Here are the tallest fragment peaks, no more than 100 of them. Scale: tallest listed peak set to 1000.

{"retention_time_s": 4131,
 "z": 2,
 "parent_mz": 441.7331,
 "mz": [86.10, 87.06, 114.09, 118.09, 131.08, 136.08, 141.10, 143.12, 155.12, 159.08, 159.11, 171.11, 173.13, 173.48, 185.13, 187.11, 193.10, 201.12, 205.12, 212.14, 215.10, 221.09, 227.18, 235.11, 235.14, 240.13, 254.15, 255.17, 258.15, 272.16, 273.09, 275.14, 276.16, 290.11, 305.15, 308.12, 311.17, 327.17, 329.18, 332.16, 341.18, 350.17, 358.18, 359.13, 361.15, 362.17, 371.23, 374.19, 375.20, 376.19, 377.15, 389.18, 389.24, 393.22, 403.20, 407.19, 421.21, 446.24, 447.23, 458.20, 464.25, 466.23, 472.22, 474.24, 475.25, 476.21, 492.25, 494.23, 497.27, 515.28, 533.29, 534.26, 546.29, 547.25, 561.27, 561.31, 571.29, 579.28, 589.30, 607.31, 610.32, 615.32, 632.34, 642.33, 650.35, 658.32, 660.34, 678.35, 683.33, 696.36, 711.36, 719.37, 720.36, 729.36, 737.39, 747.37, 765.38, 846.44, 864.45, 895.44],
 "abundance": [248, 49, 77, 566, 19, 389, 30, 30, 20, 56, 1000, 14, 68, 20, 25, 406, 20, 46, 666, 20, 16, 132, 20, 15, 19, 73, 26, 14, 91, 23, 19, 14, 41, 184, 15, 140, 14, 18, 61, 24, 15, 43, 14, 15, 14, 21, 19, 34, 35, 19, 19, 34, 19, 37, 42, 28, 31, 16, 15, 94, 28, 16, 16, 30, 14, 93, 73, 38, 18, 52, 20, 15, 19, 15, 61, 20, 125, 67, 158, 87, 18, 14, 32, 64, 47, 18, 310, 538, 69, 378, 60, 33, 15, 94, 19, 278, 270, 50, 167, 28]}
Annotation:
  118.09 y1 +V
  205.12 y2 +S
  276.16 y3 +A
  389.24 y4 +L
  533.29 y6 +GS
  696.36 y7 +Y
  187.11 b2 +SV
  350.17 b3 +Y
  407.19 b4 +G
  494.23 b5 +S
  607.31 b6 +L
  678.35 b7 +A
  765.38 b8 +S
  258.15 y3-H2O
  371.23 y4-H2O
  515.28 y6-H2O
  332.16 b3-H2O
  389.18 b4-H2O
  476.21 b5-H2O
  589.30 b6-H2O
  660.34 b7-H2O
  747.37 b8-H2O
  159.11 a2
  466.23 a5
  650.35 a7
  737.39 a8
  131.08 internal AS-CO
  159.08 internal AS
  173.13 internal SL-CO
  185.13 internal LA
  193.10 internal YG-CO
  201.12 internal SL
  221.09 internal YG
  254.15 internal SLA-H2O
  272.16 internal SLA
  290.11 internal YGS-H2O
  308.12 internal YGS
  329.18 internal GSLA
  421.21 internal YGSL
  86.10 imm(L/I)
  136.08 imm(Y)
Leading candidate: SVYGSLASV
Certainty: confident
Error: +2.5 ppm
Intensity explained: 77%
Bond coverage: 7 of 8
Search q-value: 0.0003
From protein: Hydroxymethylglutaryl-CoA synthase, cytoplasmic (HMGCS1, Q01581)
Residues: 348-356
Measured neutral mass: 881.452 Da
Stretches of unproven order: S1-V2

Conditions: Derived from Homo sapiens. Experimental condition: run type: fraction series; strain: SK-N-MC expressing HLA-A*02:01; material: cells; health: Ewing sarcoma; treatment: untreated; extract: HLA class I peptides (bb7.2 immunoprecipitation); fraction: 10. These are peptides measured without any protease digest. Instrument: Orbitrap Fusion.